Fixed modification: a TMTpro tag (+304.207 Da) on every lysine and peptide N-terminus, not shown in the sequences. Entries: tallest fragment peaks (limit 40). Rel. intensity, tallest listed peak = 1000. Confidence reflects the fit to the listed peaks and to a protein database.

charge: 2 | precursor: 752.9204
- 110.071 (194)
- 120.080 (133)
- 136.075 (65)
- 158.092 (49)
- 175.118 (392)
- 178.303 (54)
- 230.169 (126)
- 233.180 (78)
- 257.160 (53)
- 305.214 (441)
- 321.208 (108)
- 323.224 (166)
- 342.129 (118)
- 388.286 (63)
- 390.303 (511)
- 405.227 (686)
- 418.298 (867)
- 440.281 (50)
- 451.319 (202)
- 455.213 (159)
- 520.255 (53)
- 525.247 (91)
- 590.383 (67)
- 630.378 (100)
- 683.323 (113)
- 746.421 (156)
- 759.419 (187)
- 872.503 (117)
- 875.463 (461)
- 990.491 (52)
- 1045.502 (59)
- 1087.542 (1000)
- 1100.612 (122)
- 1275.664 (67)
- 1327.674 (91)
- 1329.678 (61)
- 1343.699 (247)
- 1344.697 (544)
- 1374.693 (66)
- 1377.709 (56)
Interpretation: IPDEIIDMVR, 0.99
Elemental formula: C60[13C]7H114N14[15N]2O20S | Calculated monoisotopic mass: 1503.8292 Da | Error: -1.9 ppm | Bond coverage: 8 of 9 | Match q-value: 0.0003 | Protein match: U6 snRNA-associated Sm-like protein LSm4 (Lsm4, Q9QXA5) | Residues: 71-80 | Organism: Mus musculus | Measured neutral mass: 1503.826 Da | Residues whose order the peaks leave open: M8-V9
Marked peaks:
1087.54  y9
418.30  b1
405.23  y3
390.30  a1
875.46  y7
305.21  cleaved tag
175.12  y1
759.42  b4
455.21  PDEI internal
746.42  y6
1100.61  b7
342.13  PDE internal
872.50  b5
683.32  PDEIID internal
630.38  b3
520.26  y4
257.16  y2-NH3
990.49  y8
158.09  y1-NH3

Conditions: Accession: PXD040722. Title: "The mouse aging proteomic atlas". The sample originates from Mus musculus. Proteomic atlas of aging across eight mouse tissues (aorta, brain, heart, kidney, liver, lung, gastrocnemius muscle, abdominal skin) from male mice aged 6, 15, 24 and 30 months, with 4 biological replicates per age. Whole-tissue lysates and, for five tissues, a low-soluble protein-enriched fraction were analysed with TMT16plex labelling, so each multiplexed run combines all ages. Recorded for this sample: strain: C57BL/6J; genotype: wild type; mixed in run: ages 6, 15, 24 and 30 months. Protease for the digest: trypsin. Acquisition instrument: Orbitrap Fusion Lumos.